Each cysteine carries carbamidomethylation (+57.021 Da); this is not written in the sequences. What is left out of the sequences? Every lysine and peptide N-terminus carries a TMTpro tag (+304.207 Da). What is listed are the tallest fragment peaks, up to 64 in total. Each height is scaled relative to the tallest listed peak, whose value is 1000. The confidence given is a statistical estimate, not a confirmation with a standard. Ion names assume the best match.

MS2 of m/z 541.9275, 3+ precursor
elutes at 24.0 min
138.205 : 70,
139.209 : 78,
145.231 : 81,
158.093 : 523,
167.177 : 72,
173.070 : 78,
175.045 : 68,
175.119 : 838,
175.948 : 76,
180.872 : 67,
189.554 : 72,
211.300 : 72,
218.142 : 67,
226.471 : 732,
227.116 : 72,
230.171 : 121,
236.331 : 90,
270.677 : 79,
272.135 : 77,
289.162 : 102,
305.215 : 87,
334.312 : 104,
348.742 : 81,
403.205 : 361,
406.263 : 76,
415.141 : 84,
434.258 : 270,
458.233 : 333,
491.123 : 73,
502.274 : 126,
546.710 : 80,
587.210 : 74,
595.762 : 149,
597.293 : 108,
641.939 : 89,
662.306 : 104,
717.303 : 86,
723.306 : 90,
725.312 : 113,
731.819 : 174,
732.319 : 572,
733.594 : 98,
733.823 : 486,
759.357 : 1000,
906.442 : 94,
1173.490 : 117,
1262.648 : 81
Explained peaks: 175.119 y(1), 289.162 y(3), 403.205 y(4), 502.274 y(5), 662.306 y(6), 759.357 y(7), 458.233 y(8)++, 595.762 y(10)++, 434.258 b(1), 158.093 y(1)-NH3, 272.135 y(3)-NH3, 1173.490 y(10)-NH3, 406.263 a(1), 305.215 tag ion
Ranked matches:
- ECDRPCVNGGR - very strong
Calculated monoisotopic mass: 1622.7578 Da
Mass error: +1.8 ppm
Bond coverage: 8 of 10
Organism: Rattus norvegicus
Neutral mass: 1622.761 Da

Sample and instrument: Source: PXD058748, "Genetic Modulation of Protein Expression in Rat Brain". The biological source of the sample is Rattus norvegicus. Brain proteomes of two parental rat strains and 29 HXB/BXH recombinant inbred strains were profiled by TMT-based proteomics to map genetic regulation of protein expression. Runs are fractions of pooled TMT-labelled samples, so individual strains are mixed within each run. Sample conditions: material: whole brain. The digestion used trypsin. MS/MS on Orbitrap Fusion, fragmentation by HCD.